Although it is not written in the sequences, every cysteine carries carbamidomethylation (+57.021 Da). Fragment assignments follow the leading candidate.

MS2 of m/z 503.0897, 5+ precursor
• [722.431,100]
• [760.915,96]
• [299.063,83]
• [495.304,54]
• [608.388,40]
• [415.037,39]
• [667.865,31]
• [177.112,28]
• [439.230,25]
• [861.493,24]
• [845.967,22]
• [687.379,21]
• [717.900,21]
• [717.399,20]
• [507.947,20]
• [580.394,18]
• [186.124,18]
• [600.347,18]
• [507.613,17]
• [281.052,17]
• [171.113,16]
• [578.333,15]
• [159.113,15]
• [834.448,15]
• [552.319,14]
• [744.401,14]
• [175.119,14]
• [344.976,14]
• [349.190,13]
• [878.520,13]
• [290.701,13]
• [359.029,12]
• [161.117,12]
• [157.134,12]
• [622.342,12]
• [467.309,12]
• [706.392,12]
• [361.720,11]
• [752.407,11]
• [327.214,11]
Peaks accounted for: y3 = 349.190 | y5 = 578.333 | y6 = 706.392 | y13++ = 667.865 | y14++ = 717.399 | y15++ = 760.915 | y15+++ = 507.613 | y17++ = 845.967 | b2 = 171.113 | b3 = 327.214 | b5 = 495.304 | b6 = 608.388 | b7 = 722.431 | b7++ = 361.720 | b9 = 878.520 | y15-NH3++ = 752.407 | b9-NH3 = 861.493 | a5 = 467.309 | a6 = 580.394 | y15+++ iso1 = 507.947 | y14++ iso1 = 717.900
Likeliest peptide: GIRPAINVGLSVSRVGSAAQTKAMK
How sure: high, 99%
PTMs: none
Elemental formula: C107H191N35O32S
Calculated monoisotopic mass: 2510.4115 Da
Mass error: +0.2 ppm
Backbone bonds with an ion: 13 of 24
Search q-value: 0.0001
Protein: ATP synthase subunit alpha, mitochondrial (blw, P35381)
Protein's organism: Drosophila melanogaster
Observed mass: 2510.412 Da

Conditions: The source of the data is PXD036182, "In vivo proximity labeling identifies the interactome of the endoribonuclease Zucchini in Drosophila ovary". Organism(s): Drosophila melanogaster. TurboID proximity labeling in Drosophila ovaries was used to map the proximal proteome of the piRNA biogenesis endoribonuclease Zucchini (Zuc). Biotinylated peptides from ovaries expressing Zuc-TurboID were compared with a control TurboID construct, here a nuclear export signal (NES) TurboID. Conditions of this sample: material: ovary; genotype: transgenic Zucchini-TurboID; treatment: bait: Zucchini-TurboID; extract: streptavidin-enriched biotinylated peptides. Digestion enzyme: trypsin. The instrument was Orbitrap Eclipse, and the fragmentation method was HCD.